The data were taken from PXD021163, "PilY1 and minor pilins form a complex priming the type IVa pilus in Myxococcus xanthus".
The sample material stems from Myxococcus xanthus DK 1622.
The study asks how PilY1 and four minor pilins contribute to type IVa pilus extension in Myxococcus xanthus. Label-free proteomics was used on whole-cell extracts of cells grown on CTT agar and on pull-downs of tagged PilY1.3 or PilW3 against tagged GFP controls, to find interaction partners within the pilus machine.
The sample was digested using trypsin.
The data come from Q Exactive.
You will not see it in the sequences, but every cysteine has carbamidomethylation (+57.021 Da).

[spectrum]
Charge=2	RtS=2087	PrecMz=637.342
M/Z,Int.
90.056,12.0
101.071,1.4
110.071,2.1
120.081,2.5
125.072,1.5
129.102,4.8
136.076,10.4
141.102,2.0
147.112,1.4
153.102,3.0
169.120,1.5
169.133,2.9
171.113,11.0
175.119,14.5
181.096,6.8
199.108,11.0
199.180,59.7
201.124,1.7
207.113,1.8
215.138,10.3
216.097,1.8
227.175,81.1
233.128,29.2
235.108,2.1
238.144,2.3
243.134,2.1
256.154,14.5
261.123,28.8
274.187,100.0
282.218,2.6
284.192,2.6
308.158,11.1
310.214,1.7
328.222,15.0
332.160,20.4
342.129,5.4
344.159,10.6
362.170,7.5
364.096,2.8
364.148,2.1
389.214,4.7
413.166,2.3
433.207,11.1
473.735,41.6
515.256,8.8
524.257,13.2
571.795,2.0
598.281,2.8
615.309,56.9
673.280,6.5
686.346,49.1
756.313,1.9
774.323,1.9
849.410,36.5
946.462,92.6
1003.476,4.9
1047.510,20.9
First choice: LLTPYAPEDVR - secure, 99%
Molecular formula: C58H92N14O18
Bonds covered: 8 of 10
Protein: Lipoprotein (MXAN_3698, Q1D638)
Location: 65-75
Taxon: Myxococcus xanthus
Peak assignments:
274.187	y2
946.462	y8
227.175	b2
199.180	a2
615.309	y5
686.346	y6
473.735	y8++
849.410	y7
233.128	internal PY-CO
261.123	internal PY
1047.510	y9
332.160	internal PYA
328.222	b3
175.119	y1
524.257	y9++
308.158	y5++
433.207	internal TPYA
171.113	internal TP-CO
199.108	internal TP
344.159	internal TPY-H2O
136.076	immonium Y
215.138	internal LT
515.256	y9-H2O++
362.170	internal TPY
181.096	internal TP-H2O
673.280	internal PYAPED
342.129	internal PED
389.214	y3
598.281	y5-NH3
413.166	internal APED
235.108	internal YA
571.795	y10-H2O++
207.113	internal YA-CO
310.214	b3-H2O